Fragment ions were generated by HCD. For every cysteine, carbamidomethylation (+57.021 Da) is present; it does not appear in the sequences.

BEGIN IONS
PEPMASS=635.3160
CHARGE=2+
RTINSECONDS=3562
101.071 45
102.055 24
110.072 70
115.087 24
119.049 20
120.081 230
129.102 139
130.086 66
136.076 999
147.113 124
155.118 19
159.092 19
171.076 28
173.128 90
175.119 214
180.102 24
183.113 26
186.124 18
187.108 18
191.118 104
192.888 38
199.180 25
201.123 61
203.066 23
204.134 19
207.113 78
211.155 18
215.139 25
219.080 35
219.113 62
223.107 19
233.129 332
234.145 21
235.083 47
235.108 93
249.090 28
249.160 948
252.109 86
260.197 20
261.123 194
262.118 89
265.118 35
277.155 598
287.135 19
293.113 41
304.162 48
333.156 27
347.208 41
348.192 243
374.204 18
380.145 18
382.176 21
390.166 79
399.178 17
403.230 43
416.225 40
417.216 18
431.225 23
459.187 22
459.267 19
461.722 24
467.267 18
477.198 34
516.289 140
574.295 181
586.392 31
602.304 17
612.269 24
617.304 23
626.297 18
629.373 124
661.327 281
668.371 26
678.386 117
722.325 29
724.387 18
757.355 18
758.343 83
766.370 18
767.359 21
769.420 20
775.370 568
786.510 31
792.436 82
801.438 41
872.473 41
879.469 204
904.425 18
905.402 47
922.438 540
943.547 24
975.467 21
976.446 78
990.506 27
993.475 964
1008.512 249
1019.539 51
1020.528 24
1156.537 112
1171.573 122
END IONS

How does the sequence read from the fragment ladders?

Precursor at m/z 635.3160 and 2+, hence neutral mass 1268.617 Da.

y series, C-terminal residue first, counted from water plus a proton (19.018):
y1 175.119: +156.101 = R
y2 304.162: +129.043 = E
y3 403.230: +99.068 = V
y5 574.295: +171.065 = a gap that could be G + N
y6 661.327: +87.032 = S
y7 775.370: +114.043 = N
y8 922.438: +147.068 = F
y9 993.475: +71.037 = A
y10 1156.537: +163.062 = Y
How far from the last y ion to MH+? 113.09 = L/I

Series: b; read from: N-terminus; start: a proton (1.007):
b2 277.155: +276.148 = a gap that could be L/I + Y
b3 348.192: +71.037 = A

Reading, N- to C-terminus: LYAFNS<171.065>VER (unresolved stretches are given as masses). Each L may be isoleucine.

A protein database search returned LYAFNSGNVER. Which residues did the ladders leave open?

171.065: GN, 171.064 by calculation
Its calculated mass is 1268.615 Da, and the precursor gives 1268.617.

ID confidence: secure, 99%
Marked peaks:
y1 +R 175.12
y2 +E 304.16
y3 +V 403.23
y5 +GN 574.30
y6 +S 661.33
y7 +N 775.37
y8 +F 922.44
y8++ 461.72
y9 +A 993.48
y10 +Y 1156.54
b2 +LY 277.16
b3 +A 348.19
y2-NH3 287.14
y7-H2O 757.36
y7-NH3 758.34
y8-H2O 904.43
y9-H2O 975.47
y9-NH3 976.45
a2 249.16
int(AF-CO) 191.12
int(YA-CO) 207.11
int(AF) 219.11
int(YA) 235.11
int(FN) 262.12
int(AFN) 333.16
int(YAF) 382.18
imm(E) 102.06
imm(F) 120.08
imm(Y) 136.08